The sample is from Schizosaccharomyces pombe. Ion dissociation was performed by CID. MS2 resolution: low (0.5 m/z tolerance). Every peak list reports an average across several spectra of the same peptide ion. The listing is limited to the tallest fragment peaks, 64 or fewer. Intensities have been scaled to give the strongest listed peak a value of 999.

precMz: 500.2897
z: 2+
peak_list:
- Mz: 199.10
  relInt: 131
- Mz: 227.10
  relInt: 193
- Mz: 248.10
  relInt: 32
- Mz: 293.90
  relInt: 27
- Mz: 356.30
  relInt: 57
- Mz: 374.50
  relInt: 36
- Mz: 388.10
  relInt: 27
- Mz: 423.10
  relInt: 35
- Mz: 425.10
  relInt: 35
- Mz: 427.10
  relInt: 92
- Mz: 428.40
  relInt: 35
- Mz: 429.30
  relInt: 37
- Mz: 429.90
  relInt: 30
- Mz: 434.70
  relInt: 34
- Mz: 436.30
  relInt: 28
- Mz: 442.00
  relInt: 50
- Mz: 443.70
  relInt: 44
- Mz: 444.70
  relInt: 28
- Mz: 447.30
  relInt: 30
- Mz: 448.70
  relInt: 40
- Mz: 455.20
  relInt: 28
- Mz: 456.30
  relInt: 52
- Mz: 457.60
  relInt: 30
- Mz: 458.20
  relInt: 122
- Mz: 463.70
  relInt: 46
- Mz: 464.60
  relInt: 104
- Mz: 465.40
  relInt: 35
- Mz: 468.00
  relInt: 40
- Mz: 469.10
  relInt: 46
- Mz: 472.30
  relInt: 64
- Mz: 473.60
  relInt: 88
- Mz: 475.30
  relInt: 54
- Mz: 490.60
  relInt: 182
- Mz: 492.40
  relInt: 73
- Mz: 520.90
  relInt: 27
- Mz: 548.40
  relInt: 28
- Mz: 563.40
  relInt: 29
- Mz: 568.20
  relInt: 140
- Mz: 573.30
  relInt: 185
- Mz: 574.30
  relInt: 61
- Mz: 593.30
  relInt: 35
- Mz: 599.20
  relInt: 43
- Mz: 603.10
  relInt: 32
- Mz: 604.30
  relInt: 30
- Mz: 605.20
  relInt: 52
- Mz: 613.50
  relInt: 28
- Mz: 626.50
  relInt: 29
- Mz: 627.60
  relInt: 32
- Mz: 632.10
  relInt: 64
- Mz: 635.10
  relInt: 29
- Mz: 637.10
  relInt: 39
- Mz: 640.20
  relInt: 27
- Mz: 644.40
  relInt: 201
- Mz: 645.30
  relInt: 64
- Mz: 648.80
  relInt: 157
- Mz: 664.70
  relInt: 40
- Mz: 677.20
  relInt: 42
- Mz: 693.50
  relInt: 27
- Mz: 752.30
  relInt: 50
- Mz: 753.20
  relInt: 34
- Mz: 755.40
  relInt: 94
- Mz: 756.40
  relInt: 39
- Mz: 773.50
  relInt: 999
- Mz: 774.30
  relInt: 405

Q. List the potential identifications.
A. IIEAPLDTK - 0.99

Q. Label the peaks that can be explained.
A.
773.50 → y7
644.40 → y6
227.10 → b2
573.30 → y5
199.10 → a2
458.20 → y4-H2O
755.40 → y7-H2O
427.10 → b4
645.30 → y6 13C
574.30 → y5 13C
356.30 → b3
752.30 → b7
248.10 → y2

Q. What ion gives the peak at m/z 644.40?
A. m/z: 644.40 | Ion: y6 | Description: the last 6 residues (APLDTK), charge 1+

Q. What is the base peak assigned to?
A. Peak m/z 773.50 -> y7: the last 7 residues (EAPLDTK), charge 1+.